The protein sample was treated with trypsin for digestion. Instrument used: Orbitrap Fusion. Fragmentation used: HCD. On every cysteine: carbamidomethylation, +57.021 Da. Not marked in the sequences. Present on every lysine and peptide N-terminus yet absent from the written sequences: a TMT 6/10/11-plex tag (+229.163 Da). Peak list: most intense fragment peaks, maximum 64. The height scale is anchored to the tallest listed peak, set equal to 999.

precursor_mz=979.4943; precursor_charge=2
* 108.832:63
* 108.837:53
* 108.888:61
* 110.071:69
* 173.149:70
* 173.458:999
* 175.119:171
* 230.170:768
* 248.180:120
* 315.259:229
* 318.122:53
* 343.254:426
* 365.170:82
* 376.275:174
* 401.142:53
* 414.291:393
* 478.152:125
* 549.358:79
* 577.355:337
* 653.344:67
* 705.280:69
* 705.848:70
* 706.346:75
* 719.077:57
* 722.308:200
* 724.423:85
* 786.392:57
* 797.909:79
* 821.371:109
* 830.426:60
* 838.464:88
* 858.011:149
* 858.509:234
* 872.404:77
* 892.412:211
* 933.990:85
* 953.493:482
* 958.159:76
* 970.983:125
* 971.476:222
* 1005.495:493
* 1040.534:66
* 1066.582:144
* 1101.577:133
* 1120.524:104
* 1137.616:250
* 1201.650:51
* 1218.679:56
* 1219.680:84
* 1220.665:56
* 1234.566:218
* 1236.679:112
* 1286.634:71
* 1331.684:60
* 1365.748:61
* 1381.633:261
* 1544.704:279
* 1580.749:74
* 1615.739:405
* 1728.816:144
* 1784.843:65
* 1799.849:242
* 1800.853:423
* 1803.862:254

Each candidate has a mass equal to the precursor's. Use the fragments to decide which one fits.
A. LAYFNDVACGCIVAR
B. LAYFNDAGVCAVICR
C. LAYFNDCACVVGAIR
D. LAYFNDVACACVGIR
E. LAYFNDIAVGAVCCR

E fits best. How many b and y ions match? 13 for A, 13 for B, 13 for C, 13 for D and 19 for E.

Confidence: confident
Annotation: 175.12 (y1), 230.17 (whole tag), 315.26 (a1), 318.12 (y2-NH3), 343.25 (b1), 414.29 (b2), 478.15 (y3-NH3), 549.36 (a3), 577.36 (b3), 705.28 (y6-NH3), 722.31 (y6), 724.42 (b4), 821.37 (y7), 838.46 (b5), 892.41 (y8), 953.49 (b6), 970.98 (prec-NH3++), 1005.50 (y9), 1066.58 (b7), 1120.52 (y10), 1137.62 (b8), 1218.68 (b9-H2O), 1219.68 (b9-H2O isotope), 1234.57 (y11), 1236.68 (b9), 1381.63 (y12), 1544.70 (y13), 1615.74 (y14)